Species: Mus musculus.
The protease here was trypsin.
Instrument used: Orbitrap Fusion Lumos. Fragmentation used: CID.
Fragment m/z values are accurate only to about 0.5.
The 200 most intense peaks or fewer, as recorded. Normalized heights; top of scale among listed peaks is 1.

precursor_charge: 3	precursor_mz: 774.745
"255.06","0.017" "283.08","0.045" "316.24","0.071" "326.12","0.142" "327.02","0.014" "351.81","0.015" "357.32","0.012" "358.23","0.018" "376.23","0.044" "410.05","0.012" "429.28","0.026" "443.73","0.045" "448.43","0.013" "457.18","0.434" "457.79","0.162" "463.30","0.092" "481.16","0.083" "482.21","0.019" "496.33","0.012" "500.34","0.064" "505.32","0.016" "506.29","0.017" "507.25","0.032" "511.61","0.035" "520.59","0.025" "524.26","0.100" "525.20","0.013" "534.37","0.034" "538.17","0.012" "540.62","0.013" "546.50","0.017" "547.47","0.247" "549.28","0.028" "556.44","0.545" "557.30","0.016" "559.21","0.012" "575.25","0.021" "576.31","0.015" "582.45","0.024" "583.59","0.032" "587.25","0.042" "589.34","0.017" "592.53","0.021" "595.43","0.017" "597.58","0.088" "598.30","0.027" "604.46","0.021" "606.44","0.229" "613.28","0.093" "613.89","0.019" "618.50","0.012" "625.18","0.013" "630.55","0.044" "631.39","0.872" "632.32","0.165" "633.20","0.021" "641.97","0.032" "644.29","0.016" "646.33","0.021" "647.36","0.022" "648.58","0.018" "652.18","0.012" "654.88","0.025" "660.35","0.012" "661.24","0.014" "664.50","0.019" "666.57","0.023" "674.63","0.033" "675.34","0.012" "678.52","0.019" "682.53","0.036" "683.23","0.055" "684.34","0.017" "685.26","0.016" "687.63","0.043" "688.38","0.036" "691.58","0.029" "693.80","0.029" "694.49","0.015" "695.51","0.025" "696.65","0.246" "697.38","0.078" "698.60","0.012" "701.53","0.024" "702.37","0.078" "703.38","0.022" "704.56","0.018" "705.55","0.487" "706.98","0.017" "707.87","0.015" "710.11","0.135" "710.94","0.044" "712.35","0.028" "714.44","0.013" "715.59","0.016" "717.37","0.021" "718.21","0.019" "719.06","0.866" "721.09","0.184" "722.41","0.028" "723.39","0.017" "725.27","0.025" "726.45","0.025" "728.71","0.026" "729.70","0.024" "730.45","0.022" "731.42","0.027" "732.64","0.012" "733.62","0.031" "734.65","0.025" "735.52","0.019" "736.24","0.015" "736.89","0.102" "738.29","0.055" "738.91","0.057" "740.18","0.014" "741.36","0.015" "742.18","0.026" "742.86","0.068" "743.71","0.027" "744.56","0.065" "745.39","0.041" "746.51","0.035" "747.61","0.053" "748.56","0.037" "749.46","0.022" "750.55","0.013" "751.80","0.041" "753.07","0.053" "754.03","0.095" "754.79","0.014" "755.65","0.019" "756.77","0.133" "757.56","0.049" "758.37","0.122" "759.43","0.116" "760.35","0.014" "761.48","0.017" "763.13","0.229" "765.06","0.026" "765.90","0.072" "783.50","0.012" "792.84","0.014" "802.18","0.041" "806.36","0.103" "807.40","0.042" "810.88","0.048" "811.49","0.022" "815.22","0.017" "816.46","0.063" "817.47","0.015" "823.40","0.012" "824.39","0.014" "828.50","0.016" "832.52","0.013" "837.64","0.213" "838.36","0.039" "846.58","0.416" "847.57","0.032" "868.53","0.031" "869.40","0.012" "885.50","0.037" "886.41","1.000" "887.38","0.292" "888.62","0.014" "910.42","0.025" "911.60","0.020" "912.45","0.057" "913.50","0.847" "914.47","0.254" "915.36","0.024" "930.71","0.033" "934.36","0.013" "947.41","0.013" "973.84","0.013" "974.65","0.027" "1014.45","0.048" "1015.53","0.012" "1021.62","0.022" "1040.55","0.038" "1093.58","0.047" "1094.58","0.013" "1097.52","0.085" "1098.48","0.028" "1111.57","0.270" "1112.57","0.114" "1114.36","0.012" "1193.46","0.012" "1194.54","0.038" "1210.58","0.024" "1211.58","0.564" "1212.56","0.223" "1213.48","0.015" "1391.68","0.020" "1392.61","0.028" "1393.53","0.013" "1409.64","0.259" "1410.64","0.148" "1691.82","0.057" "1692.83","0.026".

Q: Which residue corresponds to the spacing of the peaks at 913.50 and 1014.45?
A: The residue matching the gap of 100.95 is threonine (T), residue mass 101.05.

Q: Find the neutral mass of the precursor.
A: From (m/z − 1.00728) × 3 we get 2321.213 Da.

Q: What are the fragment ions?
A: [(376.23, "y1 +K(tmt)"), (463.30, "y2 +S"), (534.37, "y3 +A"), (631.39, "y4 +P"), (702.37, "y5 +A"), (759.43, "y6 +G"), (816.46, "y7 +G"), (913.50, "y8 +P"), (457.18, "y8++"), (1014.45, "y9 +T"), (1111.57, "y10 +P"), (556.44, "y10++"), (613.28, "y11++ +N"), (641.97, "y12++ +G"), (719.06, "y14++ +PG"), (429.28, "b2 +(tmt)-QA"), (500.34, "b3 +A"), (587.25, "b4 +S"), (758.37, "b6 +GN"), (886.41, "b7 +Q"), (1040.55, "b9 +PG"), (1097.52, "b10 +G"), (549.28, "b10++"), (1211.58, "b11 +N"), (606.44, "b11++"), (1409.64, "b13 +PT"), (705.55, "b13++"), (754.03, "b14++ +P"), (810.88, "b16++ +GG"), (1691.82, "b17 +A"), (846.58, "b17++"), (547.47, "y10-H2O++"), (1391.68, "b13-H2O"), (837.64, "b17-H2O++"), (632.32, "y4 M+1"), (703.38, "y5 M+1"), (760.35, "y6 M+1"), (817.47, "y7 M+1"), (887.38, "b7 M+1"), (914.47, "y8 M+1"), (1015.53, "y9 M+1"), (1098.48, "b10 M+1"), (1112.57, "y10 M+1"), (1212.56, "b11 M+1"), (1410.64, "b13 M+1"), (1692.83, "b17 M+1")]

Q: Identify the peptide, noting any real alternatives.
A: (tmt)-QAASGNQPGGNPTPGGAPASK(tmt)
Conf.: almost certain, 99%

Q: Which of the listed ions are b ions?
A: b2, b3, b4, b6, b7, b9, b10, b11, b13, b14, b16 and b17.